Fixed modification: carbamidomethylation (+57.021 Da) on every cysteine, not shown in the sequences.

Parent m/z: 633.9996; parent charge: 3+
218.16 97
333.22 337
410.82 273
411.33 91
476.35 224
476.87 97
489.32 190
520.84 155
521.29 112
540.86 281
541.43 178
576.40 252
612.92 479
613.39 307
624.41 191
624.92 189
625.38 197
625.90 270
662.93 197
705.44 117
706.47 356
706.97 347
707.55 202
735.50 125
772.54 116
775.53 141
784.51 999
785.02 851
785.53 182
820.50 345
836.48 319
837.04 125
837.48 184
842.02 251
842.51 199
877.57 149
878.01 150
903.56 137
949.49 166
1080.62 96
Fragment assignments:
218.16 → y2
333.22 → y3
489.32 → y5
576.40 → y6
705.44 → y7
949.49 → y9
837.04 → y16²⁺
476.35 → b9²⁺
662.93 → b12²⁺
706.47 → b13²⁺
784.51 → b15²⁺
842.02 → b16²⁺
877.57 → b17²⁺
775.53 → b15-H2O²⁺
410.82 → b8²⁺ or y8²⁺
540.86 → y10²⁺ or b10²⁺
820.50 → y8 or b8
1080.62 → b10 or y10
Candidate sequences: {"ARPVAVLLMEDESGVDAK": "high"}
Modifications: none
Molecular formula: C81H138N22O28S
Calculated monoisotopic mass: 1898.9772 Da
Error: -0.1 ppm
Share of listed intensity explained: 48%
Cleavages seen: 8 of 17
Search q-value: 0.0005
Protein match: Inorganic pyrophosphatase (ppa, A0A1E7YYR4)
Position in protein: 87-104
Protein's organism: Acidithiobacillus caldus
Precursor neutral mass: 1898.977 Da
Stretches of unproven order: A1-R2, P3-M9, E10-D11, G14-V15

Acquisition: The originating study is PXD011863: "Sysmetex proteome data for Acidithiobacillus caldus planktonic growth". The material is from Acidithiobacillus caldus. The sample: material: planktonic cells. Protease for the digest: trypsin. The mass spectrometer was LTQ Orbitrap Elite. Expect fragment mass errors of up to 0.5 m/z.